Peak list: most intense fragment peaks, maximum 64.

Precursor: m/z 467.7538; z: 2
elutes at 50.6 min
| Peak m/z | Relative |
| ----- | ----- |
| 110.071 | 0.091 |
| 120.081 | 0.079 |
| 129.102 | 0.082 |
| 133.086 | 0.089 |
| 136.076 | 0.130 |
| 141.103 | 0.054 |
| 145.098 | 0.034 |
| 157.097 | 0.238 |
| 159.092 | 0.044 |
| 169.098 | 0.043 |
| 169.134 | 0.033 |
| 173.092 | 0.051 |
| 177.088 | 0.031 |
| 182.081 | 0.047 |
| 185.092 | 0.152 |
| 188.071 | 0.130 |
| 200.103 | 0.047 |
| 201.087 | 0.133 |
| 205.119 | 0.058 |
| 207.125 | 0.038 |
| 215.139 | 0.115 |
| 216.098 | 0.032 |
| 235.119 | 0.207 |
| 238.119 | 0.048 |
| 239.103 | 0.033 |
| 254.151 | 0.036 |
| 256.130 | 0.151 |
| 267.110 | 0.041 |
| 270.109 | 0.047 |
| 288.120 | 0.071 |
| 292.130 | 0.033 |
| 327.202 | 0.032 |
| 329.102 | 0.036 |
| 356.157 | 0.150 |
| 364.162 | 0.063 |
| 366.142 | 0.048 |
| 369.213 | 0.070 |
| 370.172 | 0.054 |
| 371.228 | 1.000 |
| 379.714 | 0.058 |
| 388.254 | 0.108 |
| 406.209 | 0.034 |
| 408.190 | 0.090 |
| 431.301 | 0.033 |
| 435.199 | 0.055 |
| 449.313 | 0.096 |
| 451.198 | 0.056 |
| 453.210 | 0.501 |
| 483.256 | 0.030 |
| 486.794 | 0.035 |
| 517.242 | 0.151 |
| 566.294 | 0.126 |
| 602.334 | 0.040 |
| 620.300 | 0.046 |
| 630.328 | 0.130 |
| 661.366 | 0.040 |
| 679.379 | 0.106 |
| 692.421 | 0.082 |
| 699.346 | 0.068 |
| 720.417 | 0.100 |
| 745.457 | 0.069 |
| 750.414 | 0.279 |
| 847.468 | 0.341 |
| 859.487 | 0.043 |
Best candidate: SPALLPHEA
Assignment confidence: 0.99
Calculated mass: 933.4920 Da | Precursor error: +1.1 ppm | From protein: Cholesterol 25-hydroxylase (CH25H, O95992) | Organism: Homo sapiens | Measured neutral mass: 933.493 Da
Fragment ions:
| m/z | ion |
|---|---|
| 110.071 | imm. H |
| 157.097 | a2 |
| 185.092 | b2 |
| 201.087 | y2-H2O |
| 238.119 | b3-H2O |
| 256.130 | b3 |
| 356.157 | y3 |
| 364.162 | internal-PHE |
| 369.213 | b4 |
| 435.199 | y4-H2O |
| 453.210 | y4 |
| 566.294 | y5 |
| 661.366 | y6-H2O |
| 679.379 | y6 |
| 750.414 | y7 |
| 847.468 | y8 |

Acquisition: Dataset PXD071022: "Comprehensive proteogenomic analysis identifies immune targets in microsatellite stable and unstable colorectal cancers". Material from Homo sapiens was analysed. Experimental condition: material: primary tumor tissue (colon); clinical group: colorectal adenocarcinoma; extract: HLA class I peptides (W6/32 immunoprecipitation). The peptides were analyzed without enzymatic digestion. Run on Orbitrap Ascend.